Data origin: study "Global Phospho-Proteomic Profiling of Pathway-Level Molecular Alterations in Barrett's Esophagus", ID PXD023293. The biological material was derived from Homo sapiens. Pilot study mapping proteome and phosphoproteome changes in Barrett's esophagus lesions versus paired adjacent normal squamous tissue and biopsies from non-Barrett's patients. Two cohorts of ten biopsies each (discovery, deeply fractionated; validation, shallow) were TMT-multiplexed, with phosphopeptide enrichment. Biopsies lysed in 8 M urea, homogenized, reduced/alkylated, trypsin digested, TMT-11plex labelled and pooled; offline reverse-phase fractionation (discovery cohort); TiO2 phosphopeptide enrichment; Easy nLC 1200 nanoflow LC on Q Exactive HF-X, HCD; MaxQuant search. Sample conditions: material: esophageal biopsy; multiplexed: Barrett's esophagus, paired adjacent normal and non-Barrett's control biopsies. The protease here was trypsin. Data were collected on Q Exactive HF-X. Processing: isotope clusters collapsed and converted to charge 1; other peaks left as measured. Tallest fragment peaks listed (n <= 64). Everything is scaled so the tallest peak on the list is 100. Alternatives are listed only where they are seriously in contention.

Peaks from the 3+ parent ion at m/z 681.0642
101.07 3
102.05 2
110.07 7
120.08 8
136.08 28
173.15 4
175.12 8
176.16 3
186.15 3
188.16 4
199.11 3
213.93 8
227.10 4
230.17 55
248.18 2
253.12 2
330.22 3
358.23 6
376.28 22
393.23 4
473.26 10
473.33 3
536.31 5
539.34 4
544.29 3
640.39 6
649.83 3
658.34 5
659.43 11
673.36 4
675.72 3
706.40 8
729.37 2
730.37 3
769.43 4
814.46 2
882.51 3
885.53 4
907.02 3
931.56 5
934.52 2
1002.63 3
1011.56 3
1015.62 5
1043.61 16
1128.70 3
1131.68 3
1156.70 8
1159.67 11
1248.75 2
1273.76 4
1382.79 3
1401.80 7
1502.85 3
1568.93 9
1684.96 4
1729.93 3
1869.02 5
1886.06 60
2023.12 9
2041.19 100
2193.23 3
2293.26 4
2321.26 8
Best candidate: (tmt)-QDTK(tmt)VELETYK(tmt) - firm
Mods: a TMT 6/10/11-plex tag on the N-terminus, a TMT 6/10/11-plex tag on K4 and a TMT 6/10/11-plex tag on K11; Molecular formula: C83[13C]12H156N17[15N]3O28; Precursor error: -0.2 ppm; Matched intensity: 52%; Protein's organism: Homo sapiens; Stretches of unproven order: T3-K4
Fragment ions: 101.07 is immonium Q, 102.05 is immonium E, 136.08 is immonium Y, 230.17 is tag ion, 358.23 is b1, 376.28 is y1, 473.26 is b2, 539.34 is y2, 640.39 is y3, 769.43 is y4, 882.51 is y5, 931.56 is b4, 1011.56 is y6, 1131.68 is a6, 1159.67 is b6, 1401.80 is b8, 1502.85 is b9, 1568.93 is y9, 2041.19 is precursor